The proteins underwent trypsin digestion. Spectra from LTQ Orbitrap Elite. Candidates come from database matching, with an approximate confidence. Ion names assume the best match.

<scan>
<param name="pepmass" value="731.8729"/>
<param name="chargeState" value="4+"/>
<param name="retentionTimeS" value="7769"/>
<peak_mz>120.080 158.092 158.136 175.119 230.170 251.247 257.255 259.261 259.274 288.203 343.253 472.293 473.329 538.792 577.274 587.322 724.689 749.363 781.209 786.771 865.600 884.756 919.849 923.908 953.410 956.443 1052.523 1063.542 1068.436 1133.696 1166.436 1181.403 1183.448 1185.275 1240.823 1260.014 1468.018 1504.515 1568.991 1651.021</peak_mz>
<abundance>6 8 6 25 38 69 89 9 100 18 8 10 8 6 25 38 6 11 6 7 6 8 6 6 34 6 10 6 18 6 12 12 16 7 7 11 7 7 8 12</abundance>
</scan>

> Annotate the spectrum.
  175.119 y1
  288.203 y2
  577.274 y4
  953.410 y7
  1068.436 y8
  343.253 b1
  472.293 b2
  587.322 b3
  158.092 y1-NH3
  1166.436 y9-NH3
  120.080 Imm-F
  230.170 tag ion

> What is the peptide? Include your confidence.
1. [TMT6plex]-LEDYK[TMT6plex]NYK[TMT6plex]DDNFDC[Carbamidomethyl]ELR 99%

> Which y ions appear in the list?
y1, y2, y4, y7 and y8.

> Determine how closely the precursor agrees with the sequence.
The error is -0.2 ppm, given a calculated m/z of 731.8730.